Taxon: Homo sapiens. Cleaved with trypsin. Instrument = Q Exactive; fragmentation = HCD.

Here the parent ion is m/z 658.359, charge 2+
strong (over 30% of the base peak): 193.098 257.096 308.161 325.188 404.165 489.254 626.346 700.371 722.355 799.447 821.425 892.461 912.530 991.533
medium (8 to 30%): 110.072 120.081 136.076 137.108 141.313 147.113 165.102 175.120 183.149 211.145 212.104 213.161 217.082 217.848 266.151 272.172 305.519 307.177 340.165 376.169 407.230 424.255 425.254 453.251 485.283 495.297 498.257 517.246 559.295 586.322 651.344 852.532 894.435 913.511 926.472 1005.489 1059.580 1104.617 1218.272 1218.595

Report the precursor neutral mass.
1314.703 Da; that is (m/z − 1.00728) times 2.

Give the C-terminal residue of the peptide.
Arginine (R)

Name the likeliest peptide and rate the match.
1. NPLVAVYYTNR(+6.02) - 99%

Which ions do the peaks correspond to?
136.076	immonium Y
212.104	b2
307.177	b3-H2O
308.161	b3-NH3
325.188	b3
407.230	b4-NH3
424.255	b4
495.297	b5
559.295	y4
722.355	y5
821.425	y6
892.461	y7
991.533	y8
1104.617	y9

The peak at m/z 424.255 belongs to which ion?
Ion b4 is the peak at m/z 424.255: the first 4 residues (NPLV), charge 1+.

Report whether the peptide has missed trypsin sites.
Missed cleavages: none.